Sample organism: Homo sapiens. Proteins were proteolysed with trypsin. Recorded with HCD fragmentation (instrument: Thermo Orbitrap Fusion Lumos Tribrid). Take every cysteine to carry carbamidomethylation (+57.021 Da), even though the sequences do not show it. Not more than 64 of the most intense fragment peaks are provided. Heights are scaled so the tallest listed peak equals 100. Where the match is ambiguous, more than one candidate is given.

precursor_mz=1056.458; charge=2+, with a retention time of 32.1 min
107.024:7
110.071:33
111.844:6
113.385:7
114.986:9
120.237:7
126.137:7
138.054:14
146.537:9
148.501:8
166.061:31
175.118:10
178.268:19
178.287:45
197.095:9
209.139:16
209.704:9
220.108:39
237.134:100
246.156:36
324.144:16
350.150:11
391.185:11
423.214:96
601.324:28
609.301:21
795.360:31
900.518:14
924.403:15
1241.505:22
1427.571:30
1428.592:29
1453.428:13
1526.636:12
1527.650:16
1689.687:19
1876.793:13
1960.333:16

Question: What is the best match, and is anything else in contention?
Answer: {"VHWYVGEGMEEGEFSEAR": "secure, 99%"}

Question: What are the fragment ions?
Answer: 110.071 Imm-H | 175.118 y1 | 209.139 a2 | 237.134 b2 | 246.156 y2 | 324.144 internal HW | 350.150 internal WY | 423.214 b3 | 609.301 y5 | 795.360 y7 | 924.403 y8 | 1241.505 y11 | 1427.571 y13 | 1526.636 y14 | 1527.650 y14 iso1 | 1689.687 y15

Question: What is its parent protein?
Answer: Tubulin alpha-1A chain (TUBA1A, Q71U36), residues 405 to 422; number of other genes with the same peptide: 6.